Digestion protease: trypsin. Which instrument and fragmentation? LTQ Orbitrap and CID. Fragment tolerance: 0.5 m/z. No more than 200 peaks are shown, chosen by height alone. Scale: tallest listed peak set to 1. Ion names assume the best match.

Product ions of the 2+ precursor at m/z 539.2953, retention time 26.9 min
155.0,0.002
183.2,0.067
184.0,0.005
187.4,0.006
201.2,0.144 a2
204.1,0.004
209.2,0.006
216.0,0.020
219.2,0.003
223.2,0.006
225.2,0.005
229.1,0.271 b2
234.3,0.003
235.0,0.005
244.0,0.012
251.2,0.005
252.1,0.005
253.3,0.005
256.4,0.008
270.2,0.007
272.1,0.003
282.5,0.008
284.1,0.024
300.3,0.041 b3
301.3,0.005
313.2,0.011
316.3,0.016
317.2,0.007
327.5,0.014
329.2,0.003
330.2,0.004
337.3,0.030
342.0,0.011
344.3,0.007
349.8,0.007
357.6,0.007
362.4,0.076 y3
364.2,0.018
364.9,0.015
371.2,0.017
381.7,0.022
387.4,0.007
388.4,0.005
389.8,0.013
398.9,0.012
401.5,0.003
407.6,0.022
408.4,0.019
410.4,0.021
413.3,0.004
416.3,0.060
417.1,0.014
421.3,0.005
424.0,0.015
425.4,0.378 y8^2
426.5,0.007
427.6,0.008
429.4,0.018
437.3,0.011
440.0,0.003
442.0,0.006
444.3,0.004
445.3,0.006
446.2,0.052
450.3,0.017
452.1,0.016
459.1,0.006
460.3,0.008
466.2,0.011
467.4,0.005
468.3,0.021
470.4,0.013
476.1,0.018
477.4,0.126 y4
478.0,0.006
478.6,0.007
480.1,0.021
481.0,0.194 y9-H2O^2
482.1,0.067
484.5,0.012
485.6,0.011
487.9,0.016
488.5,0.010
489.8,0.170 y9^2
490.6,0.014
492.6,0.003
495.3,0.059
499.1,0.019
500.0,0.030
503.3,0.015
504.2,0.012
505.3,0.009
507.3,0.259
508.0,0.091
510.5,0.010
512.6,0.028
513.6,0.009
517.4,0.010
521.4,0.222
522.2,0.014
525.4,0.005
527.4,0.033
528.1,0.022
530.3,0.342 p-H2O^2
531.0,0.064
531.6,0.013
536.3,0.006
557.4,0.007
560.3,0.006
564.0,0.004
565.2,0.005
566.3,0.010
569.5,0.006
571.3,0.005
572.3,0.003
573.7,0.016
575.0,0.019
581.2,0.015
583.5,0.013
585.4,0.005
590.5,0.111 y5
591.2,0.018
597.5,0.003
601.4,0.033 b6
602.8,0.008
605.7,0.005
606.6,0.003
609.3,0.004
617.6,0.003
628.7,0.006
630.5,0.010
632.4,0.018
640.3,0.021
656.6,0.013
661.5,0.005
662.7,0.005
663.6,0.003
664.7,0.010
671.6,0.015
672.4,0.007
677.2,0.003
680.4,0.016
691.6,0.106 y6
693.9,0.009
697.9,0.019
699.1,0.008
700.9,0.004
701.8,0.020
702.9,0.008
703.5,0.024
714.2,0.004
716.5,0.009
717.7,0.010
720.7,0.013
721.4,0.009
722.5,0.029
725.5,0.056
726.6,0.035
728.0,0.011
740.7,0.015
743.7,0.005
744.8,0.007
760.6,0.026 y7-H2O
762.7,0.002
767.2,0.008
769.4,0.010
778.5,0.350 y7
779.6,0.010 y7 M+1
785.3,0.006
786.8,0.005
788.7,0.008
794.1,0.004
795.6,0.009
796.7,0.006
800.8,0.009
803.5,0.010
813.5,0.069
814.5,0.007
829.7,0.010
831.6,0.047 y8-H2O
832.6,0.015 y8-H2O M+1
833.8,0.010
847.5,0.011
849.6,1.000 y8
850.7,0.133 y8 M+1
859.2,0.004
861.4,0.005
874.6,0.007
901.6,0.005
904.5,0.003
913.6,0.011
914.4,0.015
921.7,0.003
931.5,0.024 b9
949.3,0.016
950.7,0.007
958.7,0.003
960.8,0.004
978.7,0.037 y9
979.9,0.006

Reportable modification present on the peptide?
None.

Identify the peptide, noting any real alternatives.
VEASTLDSKK (near certain)

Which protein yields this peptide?
Iron ABC transporter substrate-binding protein (E0H31_10750, A0A8G2J209, Rhizobium leguminosarum), residues 320 to 329 (shared; other genes: 1).

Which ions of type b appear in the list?
b2, b3, b6 and b9.